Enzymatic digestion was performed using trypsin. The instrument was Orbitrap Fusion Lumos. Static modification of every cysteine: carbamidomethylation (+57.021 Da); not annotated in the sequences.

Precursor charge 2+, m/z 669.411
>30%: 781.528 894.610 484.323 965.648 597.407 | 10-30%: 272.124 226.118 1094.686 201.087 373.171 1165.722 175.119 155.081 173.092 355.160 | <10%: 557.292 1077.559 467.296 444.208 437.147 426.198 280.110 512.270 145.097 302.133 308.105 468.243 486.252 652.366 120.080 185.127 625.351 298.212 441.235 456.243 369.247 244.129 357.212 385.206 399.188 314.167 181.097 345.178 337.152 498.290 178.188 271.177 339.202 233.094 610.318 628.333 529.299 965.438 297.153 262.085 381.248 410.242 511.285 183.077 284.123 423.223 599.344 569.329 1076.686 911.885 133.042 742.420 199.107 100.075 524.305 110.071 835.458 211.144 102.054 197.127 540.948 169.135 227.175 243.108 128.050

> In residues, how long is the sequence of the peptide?
The peptide is 13 residues long.

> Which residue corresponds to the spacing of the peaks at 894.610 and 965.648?
Delta = 71.038; match: alanine (A) (residue mass 71.037).

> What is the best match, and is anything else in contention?
  ATAEALLALPVLR (very strong)

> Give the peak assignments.
y1 +R: 175.119
y4 +PVL: 484.323
y5 +L: 597.407
y7 +LA: 781.528
y8 +L: 894.610
y9 +A: 965.648
y10 +E: 1094.686
y11 +A: 1165.722
b2 +AT: 173.092
b3 +A: 244.129
b4 +E: 373.171
b5 +A: 444.208
b6 +L: 557.292
y2-NH3: 271.177
y4-NH3: 467.296
y10-H2O: 1076.686
b2-H2O: 155.081
b3-H2O: 226.118
b4-H2O: 355.160
b5-H2O: 426.198
b7-H2O: 652.366
a2: 145.097
a4: 345.178
a6: 529.299
internal PV-CO: 169.135
internal AE-H2O: 183.077
internal AL: 185.127
internal PV: 197.127
internal AE: 201.087
internal LP: 211.144
internal LL: 227.175
internal AEA: 272.124
internal TAE-H2O: 284.123
internal ALL: 298.212
internal TAE: 302.133
internal ALLA: 369.247
internal ALPV: 381.248
internal AEAL: 385.206
immonium E: 102.054

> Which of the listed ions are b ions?
b2, b3, b4, b5 and b6.

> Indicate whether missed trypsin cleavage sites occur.
Missed sites: 0.